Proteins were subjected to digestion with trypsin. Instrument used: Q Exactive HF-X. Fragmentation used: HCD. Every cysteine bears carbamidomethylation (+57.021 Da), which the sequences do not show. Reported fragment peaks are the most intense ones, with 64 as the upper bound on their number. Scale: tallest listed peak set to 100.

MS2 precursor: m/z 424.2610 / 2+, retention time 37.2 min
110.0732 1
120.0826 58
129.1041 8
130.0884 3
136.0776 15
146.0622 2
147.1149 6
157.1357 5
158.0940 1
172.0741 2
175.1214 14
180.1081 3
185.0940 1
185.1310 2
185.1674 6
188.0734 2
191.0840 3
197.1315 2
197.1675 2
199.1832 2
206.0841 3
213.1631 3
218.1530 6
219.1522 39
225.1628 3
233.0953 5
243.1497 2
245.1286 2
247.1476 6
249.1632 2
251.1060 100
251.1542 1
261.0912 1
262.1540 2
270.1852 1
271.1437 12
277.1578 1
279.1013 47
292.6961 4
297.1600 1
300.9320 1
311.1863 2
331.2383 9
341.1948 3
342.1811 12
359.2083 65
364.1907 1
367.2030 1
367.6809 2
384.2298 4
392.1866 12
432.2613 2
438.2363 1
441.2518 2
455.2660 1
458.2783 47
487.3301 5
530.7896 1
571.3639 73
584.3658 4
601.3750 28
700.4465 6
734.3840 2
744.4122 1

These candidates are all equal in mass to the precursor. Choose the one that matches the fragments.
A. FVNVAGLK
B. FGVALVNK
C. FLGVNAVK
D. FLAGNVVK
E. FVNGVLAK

FVNGVLAK (E).

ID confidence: firm
Identified fragments: {"immonium F": 120.0826, "y1-H2O": 129.1041, "y1-NH3": 130.0884, "y1": 147.1149, "y2": 218.1530, "a2": 219.1522, "b2": 247.1476, "internal GVL": 270.1852, "internal VNG": 271.1437, "y3": 331.2383, "internal NGVL": 384.2298, "y5": 487.3301, "y6": 601.3750, "y7": 700.4465}
Looks chimeric with: DYLVPSR, charge 2, m/z 425.23; its peaks: y1 175.1214, y2 262.1540, b2 279.1013, y3 359.2083, b3 392.1866, y4 458.2783, y5 571.3639